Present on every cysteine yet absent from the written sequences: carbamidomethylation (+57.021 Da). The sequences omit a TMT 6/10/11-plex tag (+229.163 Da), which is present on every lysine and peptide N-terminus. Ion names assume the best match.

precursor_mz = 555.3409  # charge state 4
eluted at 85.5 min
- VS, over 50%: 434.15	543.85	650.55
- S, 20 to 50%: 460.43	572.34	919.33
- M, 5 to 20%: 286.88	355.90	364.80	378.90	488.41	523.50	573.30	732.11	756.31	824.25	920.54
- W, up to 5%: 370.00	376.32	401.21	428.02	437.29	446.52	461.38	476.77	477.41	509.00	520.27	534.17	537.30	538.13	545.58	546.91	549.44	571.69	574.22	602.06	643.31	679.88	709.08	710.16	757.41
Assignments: y3 +PVK at 572.34 | y3 2+ at 286.88 | y6 2+ +GSK at 537.30 | y8 2+ +PE at 650.55 | y8 3+ at 434.15 | y9 2+ +Y at 732.11 | y9 3+ at 488.41 | b5 at 756.31 | b6 +Y at 919.33 | b6 2+ at 460.43 | b11 2+ at 824.25 | b3-H2O at 538.13 | b5 iso1 at 757.41
Candidates: {"LVNSLYPEGSKPVK": 0.99}
Modifications: only the fixed ones
Chemical formula: C94[13C]12H175N20[15N]3O27
Calculated mass: 2217.3341 Da
Mass error: +0.2 ppm
Bonds covered: 4 of 13
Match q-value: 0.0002
Protein match: Transgelin (Tagln, P37804)
Location: 65-78
Protein's organism: Mus musculus
Residues the ladder does not order: L1-L5, P7-E8, G9-K11, P12-K14

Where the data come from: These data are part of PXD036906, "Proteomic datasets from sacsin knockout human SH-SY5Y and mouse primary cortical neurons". Sample species: Mus musculus. Protease used: trypsin. Fragmentation: CID. Fragment masses are of low resolution, good to about 0.5 m/z.